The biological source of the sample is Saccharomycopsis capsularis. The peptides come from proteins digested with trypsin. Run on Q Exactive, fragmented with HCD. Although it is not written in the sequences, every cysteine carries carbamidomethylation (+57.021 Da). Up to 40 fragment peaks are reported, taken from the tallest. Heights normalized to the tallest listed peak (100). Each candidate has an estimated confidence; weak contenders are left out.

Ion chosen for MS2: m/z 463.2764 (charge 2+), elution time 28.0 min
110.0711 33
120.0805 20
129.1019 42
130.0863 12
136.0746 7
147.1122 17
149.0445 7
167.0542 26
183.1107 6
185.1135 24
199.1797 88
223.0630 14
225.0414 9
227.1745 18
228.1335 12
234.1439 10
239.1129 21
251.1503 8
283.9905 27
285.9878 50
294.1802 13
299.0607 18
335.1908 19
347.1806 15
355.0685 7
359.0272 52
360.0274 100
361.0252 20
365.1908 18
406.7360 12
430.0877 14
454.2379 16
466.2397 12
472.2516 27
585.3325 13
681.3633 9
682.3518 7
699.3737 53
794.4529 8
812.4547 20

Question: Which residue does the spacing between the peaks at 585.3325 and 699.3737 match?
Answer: A difference of 114.0412 is observed; it matches asparagine (N), residue mass 114.0429.

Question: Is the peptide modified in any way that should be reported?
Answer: Negative.

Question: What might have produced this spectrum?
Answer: ILNIHTSK 0.99

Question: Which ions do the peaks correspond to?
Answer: 147.1122 = y1, 234.1439 = y2, 335.1908 = y3, 472.2516 = y4, 585.3325 = y5, 699.3737 = y6, 812.4547 = y7, 406.7360 = y7^2, 227.1745 = b2, 129.1019 = y1-18, 130.0863 = y1-17, 454.2379 = y4-18, 681.3633 = y6-18, 682.3518 = y6-17, 794.4529 = y7-18, 199.1797 = a2, 365.1908 = internal NIH, 466.2397 = internal NIHT, 110.0711 = imm(H)